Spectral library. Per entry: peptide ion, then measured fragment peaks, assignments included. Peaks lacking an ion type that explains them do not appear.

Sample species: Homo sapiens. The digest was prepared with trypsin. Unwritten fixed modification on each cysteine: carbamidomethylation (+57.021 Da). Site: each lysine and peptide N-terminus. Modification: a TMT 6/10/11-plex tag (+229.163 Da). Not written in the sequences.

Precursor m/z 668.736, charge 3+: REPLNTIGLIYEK
136.076 329 imm Y
171.113 80 internal IG
230.170 947 tag ion
284.198 98 internal IGL
376.276 999 y1
386.272 147 b1
420.251 188 b5^2
470.774 394 b6^2
487.307 126 y2-18
498.288 188 b2-17
505.319 820 y2
515.314 110 b2
527.316 164 b7^2
555.827 868 b8^2
595.343 69 b3-17
612.368 348 b3
650.375 68 y3-18
708.420 119 b4-17
781.466 577 y4
822.472 112 b5-17
839.491 160 b5
894.550 138 y5
912.543 229 a6
922.529 336 b6-18
940.543 223 b6
951.571 605 y6
1064.654 87 y7
1093.615 104 b8-17
1110.647 423 b8
1195.732 511 a9
1223.733 178 b9
1308.812 119 a10
1336.807 73 b10
Confidence in the match: confident

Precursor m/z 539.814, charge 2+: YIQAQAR
101.072 248 imm Q
112.087 155 imm R-17
136.075 47 imm Y
158.092 326 y1-17
175.119 576 y1
200.103 70 internal QA
229.130 172 y2-17
230.170 999 tag ion
242.149 65 internal IQ
365.236 64 a1
393.232 346 b1
506.315 394 b2
573.309 51 y5
634.376 446 b3
686.392 188 y6
705.414 250 b4
805.477 64 a5
833.470 98 b5
Confidence in the match: confident

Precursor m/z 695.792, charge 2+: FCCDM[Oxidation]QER
101.071 92 imm Q
112.087 82 imm R-17
158.092 207 y1-17
175.119 689 y1
230.170 919 tag ion
304.161 62 y2
349.244 213 a1
377.238 347 b1
415.194 112 y3-17
432.220 111 y3
509.275 104 a2
515.258 770 y4-64
537.266 291 b2
663.790 606 precursor-64^2
669.303 82 a3
812.329 999 b4
950.343 197 y7-64
1023.417 115 b6-64
Confidence in the match: confident